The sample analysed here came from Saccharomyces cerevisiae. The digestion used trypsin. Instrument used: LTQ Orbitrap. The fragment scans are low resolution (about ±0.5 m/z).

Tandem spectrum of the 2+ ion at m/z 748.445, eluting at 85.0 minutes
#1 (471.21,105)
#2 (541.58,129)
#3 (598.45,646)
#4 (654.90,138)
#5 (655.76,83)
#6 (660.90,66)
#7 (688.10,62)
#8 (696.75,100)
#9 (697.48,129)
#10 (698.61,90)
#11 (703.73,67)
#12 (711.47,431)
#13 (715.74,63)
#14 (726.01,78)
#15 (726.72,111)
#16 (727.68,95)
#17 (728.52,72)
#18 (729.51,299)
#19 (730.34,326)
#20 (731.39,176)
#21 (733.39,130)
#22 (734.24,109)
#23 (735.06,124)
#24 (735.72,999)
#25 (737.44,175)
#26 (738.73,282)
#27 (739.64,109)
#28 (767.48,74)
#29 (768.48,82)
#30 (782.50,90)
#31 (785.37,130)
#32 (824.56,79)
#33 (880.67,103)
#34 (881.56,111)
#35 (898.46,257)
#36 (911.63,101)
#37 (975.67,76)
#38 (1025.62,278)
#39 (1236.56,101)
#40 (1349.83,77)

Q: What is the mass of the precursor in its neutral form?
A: The value is 1494.875 Da, the product of (m/z − 1.00728) and 2.

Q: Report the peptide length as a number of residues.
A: Peptide length = 15 residues.

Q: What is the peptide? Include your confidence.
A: AVSNVNSIIGPALIK
Confidence: 0.99

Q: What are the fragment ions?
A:
* 471.21 = b5
* 598.45 = y6
* 711.47 = y7
* 767.48 = b8-H2O
* 785.37 = b8
* 824.56 = y8
* 881.56 = b9-NH3
* 898.46 = b9
* 911.63 = y9
* 1025.62 = y10
* 1236.56 = b13
* 1349.83 = b14

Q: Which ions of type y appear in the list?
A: y6, y7, y8, y9 and y10.

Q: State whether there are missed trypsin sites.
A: Zero.

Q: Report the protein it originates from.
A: Enolase-related protein 1 (ERR1, P0CX10), residues 65 to 79 (not unique: other genes encoding it, 1).

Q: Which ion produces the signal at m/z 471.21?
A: The peak at m/z 471.21 is b5: the first 5 residues (AVSNV), charge 1+.